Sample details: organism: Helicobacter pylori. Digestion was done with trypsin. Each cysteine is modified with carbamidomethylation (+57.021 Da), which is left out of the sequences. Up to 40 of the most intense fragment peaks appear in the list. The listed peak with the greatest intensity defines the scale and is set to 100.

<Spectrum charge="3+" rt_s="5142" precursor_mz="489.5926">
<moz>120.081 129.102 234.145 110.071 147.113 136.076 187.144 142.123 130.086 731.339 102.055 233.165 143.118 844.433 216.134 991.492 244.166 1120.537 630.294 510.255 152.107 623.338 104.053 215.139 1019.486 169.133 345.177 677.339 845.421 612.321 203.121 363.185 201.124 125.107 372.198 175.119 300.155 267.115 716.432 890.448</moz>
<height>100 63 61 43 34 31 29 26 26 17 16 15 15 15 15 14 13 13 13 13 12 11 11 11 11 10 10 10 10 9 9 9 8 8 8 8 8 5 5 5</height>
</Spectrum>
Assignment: LTNRPFDIFESK (very strong, 99%)
Chemical formula: C67H103N17O20
Calculated mass: 1465.7565 Da
Precursor mass error: -0.4 ppm
Matched intensity: 57%
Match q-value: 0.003
Protein match: Small ribosomal subunit protein bS1 (EGM89_06875, A0AB74KRC1)
Residues: 361-372
Species: Helicobacter pylori
Neutral mass: 1465.756 Da
Residues whose order the peaks leave open: N3-D7
Peak identities: y1 +K (147.113); y2 +S (234.145); y3 +E (363.185); y4 +F (510.255); y5 +I (623.338); y11++ (677.339); b2 +LT (215.139); b7 (844.433); y1-H2O (129.102); y1-NH3 (130.086); y2-H2O (216.134); y3-H2O (345.177); a2 (187.144); internal-TNR (372.198); Imm-E (102.055); Imm-F (120.081)